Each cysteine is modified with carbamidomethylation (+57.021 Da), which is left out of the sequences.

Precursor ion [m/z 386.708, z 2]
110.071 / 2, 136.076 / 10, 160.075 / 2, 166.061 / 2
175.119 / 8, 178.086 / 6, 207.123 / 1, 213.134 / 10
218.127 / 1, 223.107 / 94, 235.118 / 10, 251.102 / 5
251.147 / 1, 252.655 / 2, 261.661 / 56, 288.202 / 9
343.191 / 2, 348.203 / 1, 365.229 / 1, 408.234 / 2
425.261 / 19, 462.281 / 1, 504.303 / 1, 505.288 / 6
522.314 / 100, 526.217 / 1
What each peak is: H immonium at 110.071, Y immonium at 136.076, y1 at 175.119, internal-PH-28 at 207.123, a2 at 223.107, internal-PH at 235.118, b2 at 251.102, y4(2+) at 261.661, y2 at 288.202, y5(2+) at 343.191, internal-PHL at 348.203, y3-17 at 408.234, y3 at 425.261, y4-18 at 504.303, y4-17 at 505.288, y4 at 522.314
Peptide matches:
1. SYPHLR [0.99]
Modifications: none; Elemental formula: C35H53N11O9; Monoisotopic mass: 771.4028 Da; Backbone bonds with an ion: 5 of 5; Protein: Annexin A6 (ANXA6, P08133); Order not shown by the fragments: none

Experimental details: Species sampled: Homo sapiens. Protease used: trypsin. Frag. method: HCD.